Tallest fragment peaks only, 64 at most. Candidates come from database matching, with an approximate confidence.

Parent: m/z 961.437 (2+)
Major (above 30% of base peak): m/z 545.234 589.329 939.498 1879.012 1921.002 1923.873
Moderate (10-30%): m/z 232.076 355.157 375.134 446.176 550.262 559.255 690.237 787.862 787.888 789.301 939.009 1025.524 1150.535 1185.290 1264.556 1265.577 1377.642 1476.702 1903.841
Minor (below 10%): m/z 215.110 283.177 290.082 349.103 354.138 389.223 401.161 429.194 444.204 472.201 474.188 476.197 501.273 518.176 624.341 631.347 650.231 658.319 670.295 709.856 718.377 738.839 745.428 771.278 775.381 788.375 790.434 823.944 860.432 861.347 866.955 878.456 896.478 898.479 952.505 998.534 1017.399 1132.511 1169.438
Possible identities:
1. VDC[+57.0215]AVLDC[+57.0215]EDGVAENKK: highly likely
Mods: carbamidomethylation on C3 and carbamidomethylation on C8; Formula: C77H128N22O31S2; Taxon: Mus musculus; Measured neutral mass: 1920.859 Da; Stretches of unproven order: V1-C3, D7-E9, G11-V12, A13-K17
Fragment annotation: b(3) = 375.134, b(4) = 446.176, y(4)-NH3 = 501.273, b(5) = 545.234, y(5) = 589.329, b(6) = 658.319, y(7) = 745.428, y(8) = 860.432, y(10)-NH3 = 1132.511, y(11) = 1264.556, y(12) = 1377.642, y(13) = 1476.702

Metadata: Sample source (organism): Mus musculus. The sample: material: sperm from caudal epididymis; time: 8 weeks old; multiplexed genotypes: Tmem232 knockout and wild type. Proteins were subjected to digestion with trypsin. Measured on timsTOF Pro. Fragments with a clear isotope pattern were recalculated as singly charged ions.